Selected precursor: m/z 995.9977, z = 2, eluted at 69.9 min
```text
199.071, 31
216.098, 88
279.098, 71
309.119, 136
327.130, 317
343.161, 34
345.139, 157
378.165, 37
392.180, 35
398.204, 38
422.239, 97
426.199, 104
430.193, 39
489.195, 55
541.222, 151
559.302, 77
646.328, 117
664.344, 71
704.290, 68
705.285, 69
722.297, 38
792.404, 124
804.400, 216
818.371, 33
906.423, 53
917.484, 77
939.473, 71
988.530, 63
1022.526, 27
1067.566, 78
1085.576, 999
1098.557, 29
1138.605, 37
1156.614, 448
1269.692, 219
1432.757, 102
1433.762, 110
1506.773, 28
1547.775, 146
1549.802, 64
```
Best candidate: ESQVDYLAPAIGTSHGAFK
Confidence in the match: almost certain, 99%
Next best: none in contention
Monoisotopic mass: 1989.9796 Da; Intensity explained: 84%; Protein: Fructose-bisphosphate aldolase (fba, P56109); Location: 166-184
Peaks accounted for:
422.24	y4+
559.30	y5+
646.33	y6+
804.40	y8+
917.48	y9+
988.53	y10+
1085.58	y11+
1156.61	y12+
1269.69	y13+
1432.76	y14+
1547.78	y15+
345.14	b3+
722.30	b6+
906.42	b8+
1067.57	y11-H2O+
1138.61	y12-H2O+
199.07	b2-H2O+
327.13	b3-H2O+
426.20	b4-H2O+
541.22	b5-H2O+
704.29	b6-H2O+
216.10	internal SQ
279.10	internal DY
343.16	internal QVD
378.17	internal VDY
392.18	internal DYL
430.19	internal SQVD
1433.76	y14+ iso1

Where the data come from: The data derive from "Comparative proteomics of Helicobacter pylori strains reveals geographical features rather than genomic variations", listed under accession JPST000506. The protease here was trypsin.